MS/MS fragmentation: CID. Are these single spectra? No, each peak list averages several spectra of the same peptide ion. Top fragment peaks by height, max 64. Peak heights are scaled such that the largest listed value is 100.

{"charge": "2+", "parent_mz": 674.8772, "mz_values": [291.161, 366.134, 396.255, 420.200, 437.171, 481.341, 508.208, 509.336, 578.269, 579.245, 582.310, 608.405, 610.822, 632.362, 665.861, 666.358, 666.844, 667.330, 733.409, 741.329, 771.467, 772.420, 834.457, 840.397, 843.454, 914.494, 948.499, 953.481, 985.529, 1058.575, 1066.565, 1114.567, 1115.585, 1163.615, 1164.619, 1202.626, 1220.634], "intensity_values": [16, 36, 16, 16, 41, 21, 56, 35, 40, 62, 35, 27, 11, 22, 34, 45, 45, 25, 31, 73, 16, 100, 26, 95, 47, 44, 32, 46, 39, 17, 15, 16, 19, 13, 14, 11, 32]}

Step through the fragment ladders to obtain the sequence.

The neutral mass is 1347.740 Da for the 2+ precursor at m/z 674.8772.

The y-ion series, read from the C-terminus, with a start of 19.018 (water plus a proton):
y ion 291.161: +272.143 = an unread stretch
y ion 420.200: +129.039 = E
y ion 578.269: +158.069 = a gap that fits A + S, or G + T (order open)
y ion 741.329: +163.060 = Y
y ion 840.397: +99.068 = V
y ion 953.481: +113.084 = L/I
y ion 1066.565: +113.084 = L/I
y ion 1163.615: +97.050 = P
y ion 1220.634: +57.019 = G
Gap between the last y ion and the whole peptide (MH+): 128.11 = K

Reading from the N-terminal end, the b series starts at a proton (1.007):
b ion 396.255: +395.248 = an unread stretch
b ion 509.336: +113.081 = L/I
b ion 608.405: +99.069 = V
b ion 771.467: +163.062 = Y
b ion 1058.575: +287.108 = a gap that fits T + W (order open)
b ion 1115.585: +57.010 = G
b ion 1202.626: +87.041 = S
MH+ - H2O - last b ion: 128.11 = K

The steps fix KGPLLVY[158.069]EGSK, where a mass stands for residues that they leave open. L is written for L/I.

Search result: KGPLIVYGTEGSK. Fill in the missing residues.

- GT: calculated 158.069, observed 158.069
Total: 1347.740 Da calculated, 1347.740 Da from the precursor.

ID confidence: 99%
Fragment matches: 291.161 y3, 420.200 y4, 578.269 y6, 741.329 y7, 840.397 y8, 953.481 y9, 1066.565 y10, 1163.615 y11, 582.310 y11 2+, 1220.634 y12, 610.822 y12 2+, 396.255 b4, 509.336 b5, 608.405 b6, 771.467 b7, 1058.575 b10, 1115.585 b11, 1202.626 b12, 481.341 a5, 665.861 p-H2O 2+, 666.358 p-NH3 2+, 1164.619 y11 13C